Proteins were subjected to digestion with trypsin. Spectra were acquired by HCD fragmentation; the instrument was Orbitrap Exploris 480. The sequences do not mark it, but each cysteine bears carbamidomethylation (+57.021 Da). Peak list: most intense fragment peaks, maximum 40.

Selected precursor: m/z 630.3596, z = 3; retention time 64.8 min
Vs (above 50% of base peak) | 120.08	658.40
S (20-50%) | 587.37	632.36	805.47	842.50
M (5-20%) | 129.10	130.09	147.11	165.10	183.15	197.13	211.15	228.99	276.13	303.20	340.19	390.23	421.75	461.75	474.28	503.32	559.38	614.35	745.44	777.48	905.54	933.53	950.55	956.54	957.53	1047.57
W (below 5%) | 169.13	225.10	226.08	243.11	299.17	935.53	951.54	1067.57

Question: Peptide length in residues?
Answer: It has 17 residues.

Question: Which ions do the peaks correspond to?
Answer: y1 +K = 147.11 | y3 +GV = 303.20 | y4 +S = 390.23 | y5 +I = 503.32 | y6 +E = 632.36 | y7 +I = 745.44 | y8 +P = 842.50 | y8 2+ = 421.75 | y9 +N = 956.54 | b4 = 474.28 | b5 +L = 587.37 | b6 +A = 658.40 | b7 +F = 805.47 | b8 +Q = 933.53 | b9 +N = 1047.57 | y1-H2O = 129.10 | y1-NH3 = 130.09 | y6-H2O = 614.35 | y10-NH3 = 1067.57 | a5 = 559.38 | a7 = 777.48 | internal-PI-CO = 183.15 | internal-PI = 211.15 | internal-QN = 243.11 | internal-FQ = 276.13 | internal-PIE = 340.19 | Imm-F = 120.08

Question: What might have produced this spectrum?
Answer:
1) RGLFLAFQNPIEISGVK, 0.99

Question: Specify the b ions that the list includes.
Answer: b4, b5, b6, b7, b8 and b9.

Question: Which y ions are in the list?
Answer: y1, y3, y4, y5, y6, y7, y8 and y9.